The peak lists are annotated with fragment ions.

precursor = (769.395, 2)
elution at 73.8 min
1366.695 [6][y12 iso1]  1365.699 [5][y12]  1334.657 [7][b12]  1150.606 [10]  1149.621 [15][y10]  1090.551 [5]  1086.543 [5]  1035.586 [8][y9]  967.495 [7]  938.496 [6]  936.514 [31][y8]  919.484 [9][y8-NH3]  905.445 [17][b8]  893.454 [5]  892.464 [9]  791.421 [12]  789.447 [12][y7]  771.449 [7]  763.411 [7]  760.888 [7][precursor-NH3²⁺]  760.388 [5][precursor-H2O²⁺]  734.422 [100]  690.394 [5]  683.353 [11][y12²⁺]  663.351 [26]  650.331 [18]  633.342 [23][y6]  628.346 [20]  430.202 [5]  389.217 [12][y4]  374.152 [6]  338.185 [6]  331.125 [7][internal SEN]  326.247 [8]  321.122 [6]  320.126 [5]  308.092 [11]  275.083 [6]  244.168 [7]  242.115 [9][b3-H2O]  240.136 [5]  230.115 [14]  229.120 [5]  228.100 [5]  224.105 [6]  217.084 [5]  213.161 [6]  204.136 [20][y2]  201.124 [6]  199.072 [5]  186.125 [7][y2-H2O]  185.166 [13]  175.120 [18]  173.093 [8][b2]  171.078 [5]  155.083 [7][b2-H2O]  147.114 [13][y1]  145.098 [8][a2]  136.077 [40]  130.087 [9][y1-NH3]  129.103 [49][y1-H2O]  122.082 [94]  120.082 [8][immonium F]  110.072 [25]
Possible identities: {"ATSENVFRPFGQGK": "almost certain"}
Calculated monoisotopic mass: 1536.7685 Da | Share of listed intensity explained: 36% | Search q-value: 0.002 | Precursor neutral mass: 1536.775 Da | Peptide ends: one end was not made by the enzyme | Order taken from the database: A1-T2, S3-E4, P9-F10, G11-Q12

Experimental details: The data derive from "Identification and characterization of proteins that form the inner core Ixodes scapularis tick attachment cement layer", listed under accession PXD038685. The study covers Ixodes scapularis and Oryctolagus cuniculus. Conditions of this sample: extract: urea protein extract, trypsin digest. The enzyme used for digestion was trypsin. MS/MS acquired on Q Exactive HF.